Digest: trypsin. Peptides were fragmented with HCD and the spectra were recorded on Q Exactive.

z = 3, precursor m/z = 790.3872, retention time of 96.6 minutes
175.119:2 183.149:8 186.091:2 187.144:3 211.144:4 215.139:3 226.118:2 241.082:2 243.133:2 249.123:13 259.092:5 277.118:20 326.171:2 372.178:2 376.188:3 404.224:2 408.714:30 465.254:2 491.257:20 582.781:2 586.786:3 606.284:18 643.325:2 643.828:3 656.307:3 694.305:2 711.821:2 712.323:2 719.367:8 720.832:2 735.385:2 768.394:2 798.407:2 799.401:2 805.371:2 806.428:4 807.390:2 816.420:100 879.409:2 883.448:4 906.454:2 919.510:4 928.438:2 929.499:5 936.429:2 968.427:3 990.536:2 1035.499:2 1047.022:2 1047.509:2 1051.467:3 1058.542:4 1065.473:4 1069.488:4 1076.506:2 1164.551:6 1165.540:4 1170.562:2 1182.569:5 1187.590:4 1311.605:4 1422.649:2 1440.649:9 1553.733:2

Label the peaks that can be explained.
175.119	y1
183.149	IP-CO internal
187.144	TI-CO internal
211.144	IP internal
215.139	TI internal
241.082	EE-H2O internal
243.133	IE internal
249.123	a2
259.092	EE internal
277.118	b2
326.171	PLD internal
372.178	IEE internal
376.188	b3
404.224	y4
408.714	y8(2+)
465.254	y9(2+)
491.257	y5
582.781	b10-H2O(2+)
606.284	y6
656.307	b11(2+)
711.821	b12-H2O(2+)
712.323	b12-NH3(2+)
719.367	y7
720.832	b12(2+)
798.407	y8-H2O
799.401	y8-NH3
805.371	b7
816.420	y8
929.499	y9
968.427	b8
1047.022	y19(2+)
1047.509	b19(2+)
1051.467	b9-H2O
1058.542	y10
1069.488	b9
1164.551	b10-H2O
1165.540	b10-NH3
1170.562	y11-NH3
1182.569	b10
1187.590	y11
1311.605	b11
1422.649	b12-H2O
1440.649	b12
1553.733	b13

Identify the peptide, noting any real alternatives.
FEVGEDKYTIEEIPLDSGATR
Match confidence: secure
Alternative assignments: n/a

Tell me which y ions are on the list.
y1, y4, y5, y6, y7, y8, y9, y10, y11 and y19.